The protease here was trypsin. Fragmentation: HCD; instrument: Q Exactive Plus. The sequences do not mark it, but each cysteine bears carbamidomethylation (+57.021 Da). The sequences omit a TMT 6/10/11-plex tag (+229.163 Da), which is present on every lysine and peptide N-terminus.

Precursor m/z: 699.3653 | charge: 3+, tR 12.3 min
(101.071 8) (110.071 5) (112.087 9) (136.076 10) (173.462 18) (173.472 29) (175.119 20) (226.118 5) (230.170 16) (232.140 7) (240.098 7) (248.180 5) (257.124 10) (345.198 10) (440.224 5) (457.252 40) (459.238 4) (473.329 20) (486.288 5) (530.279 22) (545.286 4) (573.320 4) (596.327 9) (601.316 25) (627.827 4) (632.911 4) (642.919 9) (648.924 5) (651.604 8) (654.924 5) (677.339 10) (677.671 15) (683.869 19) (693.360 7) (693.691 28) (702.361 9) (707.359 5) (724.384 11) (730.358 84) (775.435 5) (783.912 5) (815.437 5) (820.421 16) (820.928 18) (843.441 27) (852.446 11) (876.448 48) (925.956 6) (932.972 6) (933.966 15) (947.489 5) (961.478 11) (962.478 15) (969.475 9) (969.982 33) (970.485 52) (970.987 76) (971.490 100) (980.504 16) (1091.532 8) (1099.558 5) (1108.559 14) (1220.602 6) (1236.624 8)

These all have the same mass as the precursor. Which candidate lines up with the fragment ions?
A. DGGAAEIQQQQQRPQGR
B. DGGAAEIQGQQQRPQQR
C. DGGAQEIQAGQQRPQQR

A
b and y ions matched in the spectrum: 17 for A, 12 for B and 8 for C.

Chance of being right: 0.99
Fragment ions: y1 (175.119), y2 (232.140), y4 (457.252), y11++ (683.869), y13++ (783.912), y16++ (876.448), b1 (345.198), b3 (459.238), b4 (530.279), b5 (601.316), b6 (730.358), b7 (843.441), b8 (971.490), b9 (1099.558), b13++ (820.421), b15++ (932.972), b16++ (961.478), y4-NH3 (440.224), y5-NH3 (596.327), y6-NH3 (724.384), y7-NH3 (852.446), y8-NH3 (980.504), y9-NH3 (1108.559), y10-NH3 (1236.624), a5 (573.320), a6 (702.361), p-H2O+++ (693.360), p-NH3+++ (693.691), internal PQ (226.118), internal QQ (257.124), Imm-Q (101.071), Imm-R-NH3 (112.087), tag ion (230.170), b13++ 13C (820.928)